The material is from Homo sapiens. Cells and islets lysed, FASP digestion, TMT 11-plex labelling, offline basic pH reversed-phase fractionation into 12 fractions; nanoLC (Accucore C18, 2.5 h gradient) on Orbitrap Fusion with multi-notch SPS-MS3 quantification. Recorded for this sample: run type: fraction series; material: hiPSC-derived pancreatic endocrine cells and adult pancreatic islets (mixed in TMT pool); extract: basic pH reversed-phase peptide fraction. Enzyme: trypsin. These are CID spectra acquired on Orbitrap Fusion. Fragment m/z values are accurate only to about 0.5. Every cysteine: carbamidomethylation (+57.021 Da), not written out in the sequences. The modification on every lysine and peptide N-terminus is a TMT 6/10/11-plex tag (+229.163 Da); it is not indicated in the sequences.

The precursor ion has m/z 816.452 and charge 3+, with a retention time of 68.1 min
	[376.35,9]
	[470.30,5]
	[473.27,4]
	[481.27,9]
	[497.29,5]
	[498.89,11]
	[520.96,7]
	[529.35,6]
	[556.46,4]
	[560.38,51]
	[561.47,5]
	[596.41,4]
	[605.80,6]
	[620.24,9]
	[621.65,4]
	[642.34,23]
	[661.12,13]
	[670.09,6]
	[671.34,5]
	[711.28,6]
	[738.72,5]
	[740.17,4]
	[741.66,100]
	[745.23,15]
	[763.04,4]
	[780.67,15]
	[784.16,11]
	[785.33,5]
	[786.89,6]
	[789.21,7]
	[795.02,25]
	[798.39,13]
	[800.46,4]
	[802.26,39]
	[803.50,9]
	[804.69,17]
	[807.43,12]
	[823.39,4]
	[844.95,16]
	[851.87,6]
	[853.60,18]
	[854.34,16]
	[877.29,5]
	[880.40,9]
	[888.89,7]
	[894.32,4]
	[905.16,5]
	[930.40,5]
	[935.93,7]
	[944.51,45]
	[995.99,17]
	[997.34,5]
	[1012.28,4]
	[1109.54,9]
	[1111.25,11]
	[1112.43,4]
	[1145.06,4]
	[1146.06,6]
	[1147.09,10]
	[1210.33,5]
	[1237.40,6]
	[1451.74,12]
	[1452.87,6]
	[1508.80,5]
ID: NNALVPGTIQVN(deam)GHGGQPSK
Est. probability: 95%
Next best: nothing close
Modified residues: deamidation on N12
Calculated mass: 2446.3334 Da
Matched intensity: 60%
Bonds covered: 13 of 19
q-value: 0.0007
Species: Homo sapiens
Observed mass: 2446.334 Da
Residues whose order the peaks leave open: N1-N2, P6-I9, N12-G13, P18-S19
Marked peaks: y1 (376.35); y3 (560.38); y5 (745.23); y6 (802.26); y7²⁺ (470.30); y9 (1111.25); y9²⁺ (556.46); y10²⁺ (605.80); y11²⁺ (670.09); y15²⁺ (854.34); y18²⁺ (995.99); b3 (529.35); b4 (642.34); b5 (741.66); b9 (1109.54); b13 (1508.80); b14²⁺ (823.39); b15²⁺ (851.87); b16²⁺ (880.40); b17²⁺ (944.51); y4-NH3 (671.34); y15-H2O²⁺ (844.95); y8²⁺ or b8²⁺ (498.89); y12 or b12 (1451.74); y3 isotope (561.47); y9 isotope (1112.43)